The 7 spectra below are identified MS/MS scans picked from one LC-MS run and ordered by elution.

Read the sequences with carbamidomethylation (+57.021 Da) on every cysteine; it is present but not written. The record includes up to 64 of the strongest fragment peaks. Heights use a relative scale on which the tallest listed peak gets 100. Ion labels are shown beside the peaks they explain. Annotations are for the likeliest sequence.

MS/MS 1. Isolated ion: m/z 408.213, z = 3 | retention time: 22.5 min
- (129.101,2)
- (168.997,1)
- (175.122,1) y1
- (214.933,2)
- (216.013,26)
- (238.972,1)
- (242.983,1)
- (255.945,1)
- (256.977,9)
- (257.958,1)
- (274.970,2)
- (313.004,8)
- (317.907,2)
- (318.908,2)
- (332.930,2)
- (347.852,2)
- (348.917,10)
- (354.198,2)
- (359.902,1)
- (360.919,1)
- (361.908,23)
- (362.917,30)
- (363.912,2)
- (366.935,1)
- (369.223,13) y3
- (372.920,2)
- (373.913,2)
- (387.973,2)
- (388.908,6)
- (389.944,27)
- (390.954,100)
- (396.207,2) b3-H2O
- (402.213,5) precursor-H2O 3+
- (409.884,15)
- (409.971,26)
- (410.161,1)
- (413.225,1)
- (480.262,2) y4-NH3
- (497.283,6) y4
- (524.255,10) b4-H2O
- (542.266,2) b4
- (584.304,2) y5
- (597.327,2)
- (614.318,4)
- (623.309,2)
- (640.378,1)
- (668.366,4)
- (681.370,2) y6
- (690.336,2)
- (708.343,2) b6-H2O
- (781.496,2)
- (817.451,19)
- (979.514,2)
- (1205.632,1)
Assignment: EQRQPSQPPR
ID confidence: 90%
Modifications: none
Molecular formula: C50H83N19O17
Cleavages seen: 5 of 9

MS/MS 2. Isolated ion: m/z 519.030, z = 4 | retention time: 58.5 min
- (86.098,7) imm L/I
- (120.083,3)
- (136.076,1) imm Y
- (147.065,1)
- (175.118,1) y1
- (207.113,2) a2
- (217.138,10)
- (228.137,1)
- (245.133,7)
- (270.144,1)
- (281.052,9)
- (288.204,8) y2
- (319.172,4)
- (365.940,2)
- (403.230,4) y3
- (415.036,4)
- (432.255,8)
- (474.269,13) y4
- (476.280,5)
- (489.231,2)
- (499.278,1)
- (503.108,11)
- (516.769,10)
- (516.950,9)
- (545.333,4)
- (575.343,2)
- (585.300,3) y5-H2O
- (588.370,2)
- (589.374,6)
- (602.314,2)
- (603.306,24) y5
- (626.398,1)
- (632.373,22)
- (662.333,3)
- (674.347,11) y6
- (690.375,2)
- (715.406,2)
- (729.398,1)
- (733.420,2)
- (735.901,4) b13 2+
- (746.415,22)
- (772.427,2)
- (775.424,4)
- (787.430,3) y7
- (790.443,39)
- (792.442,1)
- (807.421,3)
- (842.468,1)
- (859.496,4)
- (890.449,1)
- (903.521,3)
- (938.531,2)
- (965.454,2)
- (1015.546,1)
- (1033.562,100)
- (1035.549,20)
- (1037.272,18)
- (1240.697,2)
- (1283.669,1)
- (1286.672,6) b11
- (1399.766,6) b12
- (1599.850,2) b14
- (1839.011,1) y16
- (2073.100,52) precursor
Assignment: AYNLVKEKNPELAEADLR
ID confidence: 90%
Modifications: none
Molecular formula: C91H149N25O30
Cleavages seen: 8 of 17

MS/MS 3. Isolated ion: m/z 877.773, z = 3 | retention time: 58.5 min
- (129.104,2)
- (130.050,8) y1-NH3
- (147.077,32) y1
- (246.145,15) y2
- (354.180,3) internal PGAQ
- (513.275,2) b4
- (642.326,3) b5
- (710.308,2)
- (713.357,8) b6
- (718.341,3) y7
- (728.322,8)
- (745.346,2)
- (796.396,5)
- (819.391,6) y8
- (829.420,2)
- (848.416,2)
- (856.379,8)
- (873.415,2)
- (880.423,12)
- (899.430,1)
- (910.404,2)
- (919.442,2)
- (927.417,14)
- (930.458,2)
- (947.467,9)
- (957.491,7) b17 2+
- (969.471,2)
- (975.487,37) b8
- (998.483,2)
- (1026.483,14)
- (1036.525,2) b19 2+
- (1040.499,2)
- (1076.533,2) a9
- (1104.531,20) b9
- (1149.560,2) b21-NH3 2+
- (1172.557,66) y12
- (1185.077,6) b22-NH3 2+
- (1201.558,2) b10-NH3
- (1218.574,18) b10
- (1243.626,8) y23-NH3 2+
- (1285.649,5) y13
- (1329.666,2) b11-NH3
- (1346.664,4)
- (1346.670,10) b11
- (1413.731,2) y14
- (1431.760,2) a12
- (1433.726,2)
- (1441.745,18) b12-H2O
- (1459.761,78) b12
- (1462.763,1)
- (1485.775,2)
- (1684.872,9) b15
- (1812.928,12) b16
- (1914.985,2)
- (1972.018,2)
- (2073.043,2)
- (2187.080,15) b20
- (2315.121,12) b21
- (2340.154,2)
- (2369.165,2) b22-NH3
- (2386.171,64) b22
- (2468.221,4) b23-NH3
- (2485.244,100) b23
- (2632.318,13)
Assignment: QIRDEAYVENKLPGAQTGTDQAVQ
ID confidence: 99%
Modifications: none
Molecular formula: C111H179N33O41
Cleavages seen: 16 of 23

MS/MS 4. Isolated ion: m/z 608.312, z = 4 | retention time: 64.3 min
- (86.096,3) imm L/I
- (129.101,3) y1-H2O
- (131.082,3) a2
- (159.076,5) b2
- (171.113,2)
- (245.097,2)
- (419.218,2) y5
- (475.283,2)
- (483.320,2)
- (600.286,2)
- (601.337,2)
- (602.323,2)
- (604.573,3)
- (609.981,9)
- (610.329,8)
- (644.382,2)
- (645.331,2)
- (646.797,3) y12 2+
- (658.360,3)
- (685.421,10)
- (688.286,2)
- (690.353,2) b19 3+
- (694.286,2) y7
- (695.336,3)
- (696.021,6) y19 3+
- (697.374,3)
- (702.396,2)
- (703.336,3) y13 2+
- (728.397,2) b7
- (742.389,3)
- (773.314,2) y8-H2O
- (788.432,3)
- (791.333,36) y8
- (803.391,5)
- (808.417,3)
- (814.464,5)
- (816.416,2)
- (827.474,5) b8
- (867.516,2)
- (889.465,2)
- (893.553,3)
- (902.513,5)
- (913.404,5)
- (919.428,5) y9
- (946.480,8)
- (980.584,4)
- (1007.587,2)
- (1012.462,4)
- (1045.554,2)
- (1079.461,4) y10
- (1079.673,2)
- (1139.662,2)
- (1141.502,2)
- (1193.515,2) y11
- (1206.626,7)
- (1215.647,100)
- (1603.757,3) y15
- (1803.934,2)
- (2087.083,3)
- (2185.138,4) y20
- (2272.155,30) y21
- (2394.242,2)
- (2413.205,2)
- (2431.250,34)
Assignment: GTSVNIRVPTLVNCKPCDGSGAK
ID confidence: 99%
Modifications: only the fixed ones
Molecular formula: C100H172N32O34S2
Cleavages seen: 14 of 22

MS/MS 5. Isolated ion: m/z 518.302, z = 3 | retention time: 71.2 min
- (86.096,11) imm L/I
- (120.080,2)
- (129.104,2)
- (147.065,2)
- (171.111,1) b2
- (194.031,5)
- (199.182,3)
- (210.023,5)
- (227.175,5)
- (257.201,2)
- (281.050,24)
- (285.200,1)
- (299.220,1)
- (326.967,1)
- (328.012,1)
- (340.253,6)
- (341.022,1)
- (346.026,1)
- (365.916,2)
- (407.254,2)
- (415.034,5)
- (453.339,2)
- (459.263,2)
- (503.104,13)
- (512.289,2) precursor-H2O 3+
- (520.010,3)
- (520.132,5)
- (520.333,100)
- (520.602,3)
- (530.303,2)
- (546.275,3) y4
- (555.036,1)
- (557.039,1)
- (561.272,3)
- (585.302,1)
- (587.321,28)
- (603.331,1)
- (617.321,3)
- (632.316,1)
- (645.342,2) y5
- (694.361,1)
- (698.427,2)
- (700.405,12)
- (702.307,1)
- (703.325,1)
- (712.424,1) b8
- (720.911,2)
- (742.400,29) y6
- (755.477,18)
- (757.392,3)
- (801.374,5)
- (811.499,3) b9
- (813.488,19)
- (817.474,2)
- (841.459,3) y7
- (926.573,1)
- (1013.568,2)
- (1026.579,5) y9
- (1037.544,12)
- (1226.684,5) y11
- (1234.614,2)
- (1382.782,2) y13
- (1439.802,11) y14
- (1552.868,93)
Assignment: IGGVSIGKVPVGQWR
ID confidence: 99%
Modifications: none
Molecular formula: C71H117N21O18
Cleavages seen: 8 of 14

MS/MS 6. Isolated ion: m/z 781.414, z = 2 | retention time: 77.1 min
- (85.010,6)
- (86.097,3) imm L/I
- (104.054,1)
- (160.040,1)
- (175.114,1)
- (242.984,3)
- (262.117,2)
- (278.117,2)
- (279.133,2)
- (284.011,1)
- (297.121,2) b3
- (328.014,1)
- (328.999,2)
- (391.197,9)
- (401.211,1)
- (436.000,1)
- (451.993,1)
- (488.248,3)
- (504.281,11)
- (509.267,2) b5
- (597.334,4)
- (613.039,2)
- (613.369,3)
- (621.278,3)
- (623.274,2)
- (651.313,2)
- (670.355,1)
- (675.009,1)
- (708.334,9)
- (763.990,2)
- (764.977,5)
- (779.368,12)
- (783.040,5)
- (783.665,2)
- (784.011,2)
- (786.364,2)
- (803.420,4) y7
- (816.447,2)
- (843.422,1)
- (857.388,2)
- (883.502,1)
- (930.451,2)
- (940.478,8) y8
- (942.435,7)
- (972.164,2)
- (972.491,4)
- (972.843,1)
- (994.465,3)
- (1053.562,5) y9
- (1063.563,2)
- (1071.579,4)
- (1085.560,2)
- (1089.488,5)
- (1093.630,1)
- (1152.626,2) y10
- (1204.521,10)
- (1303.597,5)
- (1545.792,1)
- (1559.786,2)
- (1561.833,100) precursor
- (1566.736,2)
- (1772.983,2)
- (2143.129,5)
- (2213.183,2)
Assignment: [Gln->pyro-Glu]-QGQIVIHADRIELS
ID confidence: 90%
Modifications: cyclisation to pyroglutamate on the N-terminus
Molecular formula: C68H112N20O22
Cleavages seen: 5 of 13

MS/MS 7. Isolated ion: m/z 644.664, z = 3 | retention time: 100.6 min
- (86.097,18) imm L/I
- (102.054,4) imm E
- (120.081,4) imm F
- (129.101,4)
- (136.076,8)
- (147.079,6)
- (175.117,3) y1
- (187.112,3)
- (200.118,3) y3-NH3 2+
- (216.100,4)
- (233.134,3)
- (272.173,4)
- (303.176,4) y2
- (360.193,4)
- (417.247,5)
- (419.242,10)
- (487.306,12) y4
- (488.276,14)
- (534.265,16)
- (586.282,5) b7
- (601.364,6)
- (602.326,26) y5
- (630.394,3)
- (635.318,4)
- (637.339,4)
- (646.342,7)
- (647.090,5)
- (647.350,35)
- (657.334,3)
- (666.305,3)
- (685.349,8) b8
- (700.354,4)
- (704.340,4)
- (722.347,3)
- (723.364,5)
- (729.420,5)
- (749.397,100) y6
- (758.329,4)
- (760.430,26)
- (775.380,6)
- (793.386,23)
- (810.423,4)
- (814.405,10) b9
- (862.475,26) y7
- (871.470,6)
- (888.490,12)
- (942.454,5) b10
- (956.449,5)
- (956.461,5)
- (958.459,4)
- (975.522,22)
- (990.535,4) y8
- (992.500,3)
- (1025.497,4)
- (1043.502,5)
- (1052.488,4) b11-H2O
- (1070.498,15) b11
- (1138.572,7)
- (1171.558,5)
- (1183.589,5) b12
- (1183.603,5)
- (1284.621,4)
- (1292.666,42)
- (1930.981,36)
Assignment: AAGLSGEVEQQLFDALQR
ID confidence: 99%
Modifications: none
Molecular formula: C83H134N24O29
Cleavages seen: 10 of 17
Another precursor seems to contribute: M[Oxidation]IVAGFSAYSQILDFPR, charge 3, m/z 644.33; its peaks: y2 272.173, b3 360.193, y3 419.242, y4 534.265, b6 635.318, y5 647.350, y6 760.430, b8 793.386, y7 888.490, b9 956.449, y8 975.522, b12 1284.621

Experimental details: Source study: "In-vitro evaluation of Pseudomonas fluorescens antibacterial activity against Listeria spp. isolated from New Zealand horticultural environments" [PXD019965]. Organism of origin: Pseudomonas fluorescens. Pseudomonas fluorescens isolates from an apple packhouse that inhibit Listeria on solid media were profiled by whole-cell lysate proteomics to compare secretion system proteins, especially the type VI secretion system, among strains. Four strains were analysed. Sample details: material: cells; medium: BHI broth; time: 24 h growth; extract: whole-cell lysate, tryptic digest. Digestion enzyme: trypsin. Instrument: TripleTOF 6600.